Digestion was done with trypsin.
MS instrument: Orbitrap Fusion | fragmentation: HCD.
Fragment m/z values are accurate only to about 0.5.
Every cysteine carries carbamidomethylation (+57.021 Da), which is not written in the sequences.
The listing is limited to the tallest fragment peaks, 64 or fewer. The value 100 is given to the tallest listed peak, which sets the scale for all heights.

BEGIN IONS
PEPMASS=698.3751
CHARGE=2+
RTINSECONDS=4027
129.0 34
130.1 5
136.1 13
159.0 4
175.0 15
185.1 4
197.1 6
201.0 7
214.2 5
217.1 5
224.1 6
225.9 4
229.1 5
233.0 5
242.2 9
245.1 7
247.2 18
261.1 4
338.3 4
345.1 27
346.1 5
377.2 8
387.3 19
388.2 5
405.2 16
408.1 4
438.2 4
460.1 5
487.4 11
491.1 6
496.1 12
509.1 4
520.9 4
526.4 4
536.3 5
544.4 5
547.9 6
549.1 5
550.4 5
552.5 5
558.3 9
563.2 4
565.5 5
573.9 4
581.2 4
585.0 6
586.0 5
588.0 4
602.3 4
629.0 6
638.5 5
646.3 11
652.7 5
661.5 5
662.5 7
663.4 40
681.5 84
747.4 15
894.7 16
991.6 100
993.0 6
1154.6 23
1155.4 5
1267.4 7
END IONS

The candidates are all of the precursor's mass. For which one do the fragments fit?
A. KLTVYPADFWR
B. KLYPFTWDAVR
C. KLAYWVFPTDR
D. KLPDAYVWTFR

Final answer: B, KLYPFTWDAVR.

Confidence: firm, 99%
Annotation:
* 136.1 = Imm-Y
* 159.0 = Imm-W
* 175.0 = y1
* 214.2 = a2
* 224.1 = b2-H2O
* 242.2 = b2
* 345.1 = y3
* 377.2 = a3
* 387.3 = b3-H2O
* 405.2 = b3
* 460.1 = y4
* 487.4 = y8-H2O++
* 496.1 = y8++
* 646.3 = y5
* 747.4 = y6
* 991.6 = y8
* 1154.6 = y9
* 1155.4 = y9 isotope